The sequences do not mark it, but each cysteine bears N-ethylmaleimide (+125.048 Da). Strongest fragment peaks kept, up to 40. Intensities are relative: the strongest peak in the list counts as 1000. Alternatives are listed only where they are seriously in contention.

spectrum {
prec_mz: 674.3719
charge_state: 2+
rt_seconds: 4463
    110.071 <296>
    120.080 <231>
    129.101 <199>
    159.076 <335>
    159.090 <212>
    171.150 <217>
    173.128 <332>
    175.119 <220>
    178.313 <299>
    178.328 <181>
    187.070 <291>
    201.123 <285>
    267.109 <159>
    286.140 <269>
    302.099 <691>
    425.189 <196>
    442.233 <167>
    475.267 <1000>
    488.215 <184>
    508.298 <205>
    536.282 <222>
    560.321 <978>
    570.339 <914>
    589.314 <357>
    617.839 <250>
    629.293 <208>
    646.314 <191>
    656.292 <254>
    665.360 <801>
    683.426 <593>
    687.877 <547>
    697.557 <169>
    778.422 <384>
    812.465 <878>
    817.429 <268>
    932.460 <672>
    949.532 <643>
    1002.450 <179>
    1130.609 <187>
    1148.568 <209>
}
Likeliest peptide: IDGLHELPGQIR (99%)
Monoisotopic mass: 1346.7306 Da
Bond coverage: 8 of 11
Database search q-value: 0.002
Observed mass: 1346.729 Da
Specificity: one end was not made by the enzyme
Residues the ladder does not order: P8-I11
Fragment annotation:
m/z 110.071: imm. H
m/z 175.119: y1+
m/z 201.123: a2+
m/z 267.109: internal HE
m/z 286.140: b3+
m/z 475.267: y8++
m/z 536.282: b5+
m/z 560.321: y10++
m/z 570.339: y5+
m/z 617.839: y11++
m/z 665.360: precursor-H2O++
m/z 683.426: y6+
m/z 778.422: b7+
m/z 812.465: y7+
m/z 949.532: y8+

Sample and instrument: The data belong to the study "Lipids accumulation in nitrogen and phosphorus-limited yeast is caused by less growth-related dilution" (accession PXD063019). The study's record names Yarrowia lipolytica and Rhodotorula toruloides. Recorded for this sample: strain: IFO0880; material: cells; method: label-free data-dependent acquisition, Orbitrap Fusion Lumos. The enzyme used for digestion was trypsin. Fragmentation by HCD.